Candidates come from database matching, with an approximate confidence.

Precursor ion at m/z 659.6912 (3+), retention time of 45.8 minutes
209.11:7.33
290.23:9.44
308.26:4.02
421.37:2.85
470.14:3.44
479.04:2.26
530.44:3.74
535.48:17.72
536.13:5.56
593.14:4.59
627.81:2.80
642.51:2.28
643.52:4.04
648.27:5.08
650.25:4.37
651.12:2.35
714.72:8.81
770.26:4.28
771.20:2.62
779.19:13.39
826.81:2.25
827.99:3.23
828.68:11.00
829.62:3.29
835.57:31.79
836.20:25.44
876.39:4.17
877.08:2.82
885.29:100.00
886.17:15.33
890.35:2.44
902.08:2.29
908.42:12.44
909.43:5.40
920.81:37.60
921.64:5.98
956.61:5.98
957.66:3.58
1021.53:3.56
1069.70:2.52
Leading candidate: HAVIENEDIQGQINKLR
Confidence in the match: 0.99
Elemental formula: C84H141N27O28 | Calculated mass: 1976.0439 Da | Precursor error: +4.0 ppm | Intensity explained: 76% | Cleavages seen: 12 of 16 | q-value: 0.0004 | Stretches of unproven order: N6-E7, G11-Q12, N14-L16
Assigned peaks:
209.11:7.33 "b2"
290.23:9.44 "b3-H2O"
308.26:4.02 "b3"
421.37:2.85 "b4"
470.14:3.44 "n/a"
479.04:2.26 "y8^2"
530.44:3.74 "y4"
535.48:17.72 "y9^2"
536.13:5.56 "n/a"
593.14:4.59 "y10^2"
627.81:2.80 "n/a"
642.51:2.28 "n/a"
643.52:4.04 "y5"
648.27:5.08 "n/a"
650.25:4.37 "n/a"
651.12:2.35 "n/a"
714.72:8.81 "y12^2"
770.26:4.28 "n/a"
771.20:2.62 "n/a"
779.19:13.39 "y13^2"
826.81:2.25 "n/a"
827.99:3.23 "n/a"
828.68:11.00 "y7"
829.62:3.29 "y7+i"
835.57:31.79 "y14^2"
836.20:25.44 "n/a"
876.39:4.17 "n/a"
877.08:2.82 "n/a"
885.29:100.00 "y15^2"
886.17:15.33 "n/a"
890.35:2.44 "n/a"
902.08:2.29 "b16^2"
908.42:12.44 "b8"
909.43:5.40 "b8+i"
920.81:37.60 "y16^2"
921.64:5.98 "n/a"
956.61:5.98 "y8"
957.66:3.58 "y8+i"
1021.53:3.56 "b9"
1069.70:2.52 "y9"

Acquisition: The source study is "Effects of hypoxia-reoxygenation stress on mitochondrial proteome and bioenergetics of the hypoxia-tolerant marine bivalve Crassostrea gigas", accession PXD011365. Sample from Magallana gigas. The peptides result from digestion with trypsin. The fragments were produced by CID. Fragment m/z values are accurate only to about 0.5.